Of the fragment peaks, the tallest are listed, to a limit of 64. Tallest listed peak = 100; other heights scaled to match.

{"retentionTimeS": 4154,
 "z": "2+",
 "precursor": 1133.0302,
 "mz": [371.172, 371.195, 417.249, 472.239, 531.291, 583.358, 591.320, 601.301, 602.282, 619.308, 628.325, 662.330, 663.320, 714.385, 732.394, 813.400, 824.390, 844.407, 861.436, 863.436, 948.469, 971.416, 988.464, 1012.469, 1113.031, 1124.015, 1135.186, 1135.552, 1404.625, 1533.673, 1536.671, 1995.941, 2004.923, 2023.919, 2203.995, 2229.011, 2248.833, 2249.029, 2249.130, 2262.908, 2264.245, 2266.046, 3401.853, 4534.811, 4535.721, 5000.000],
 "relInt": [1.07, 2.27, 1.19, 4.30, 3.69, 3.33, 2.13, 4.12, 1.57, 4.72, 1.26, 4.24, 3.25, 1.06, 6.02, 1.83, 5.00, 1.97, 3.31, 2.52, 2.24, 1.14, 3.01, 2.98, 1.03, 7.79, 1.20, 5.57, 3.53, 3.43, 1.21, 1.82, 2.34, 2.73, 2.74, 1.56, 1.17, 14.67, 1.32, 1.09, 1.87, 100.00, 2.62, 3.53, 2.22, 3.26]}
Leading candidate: LEQTFIESSQNYYMNEIR
Reliability: 99%
Elemental formula: C99H149N25O34S; Mass error: +1.7 ppm; Intensity explained: 26%; Bonds covered: 10 of 17; Neutral mass: 2264.046 Da
Interpreted peaks: 417.25 = y3 | 531.29 = y4 | 662.33 = y5 | 988.46 = y7 | 1404.63 = y11 | 1533.67 = y12 | 371.20 = b3 | 472.24 = b4 | 619.31 = b5 | 732.39 = b6 | 861.44 = b7 | 948.47 = b8 | 971.42 = y7-17 | 2004.92 = y16-18 | 601.30 = b5-18 | 602.28 = b5-17 | 714.39 = b6-18 | 844.41 = b7-17 | 1124.02 = prec-18(2+)

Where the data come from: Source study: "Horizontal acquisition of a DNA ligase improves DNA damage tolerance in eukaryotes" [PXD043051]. The sample analysed here came from Adineta vaga. Sample conditions: material: whole animal soluble protein extract. The proteins were cleaved with trypsin. The measurements were made on timsTOF Pro.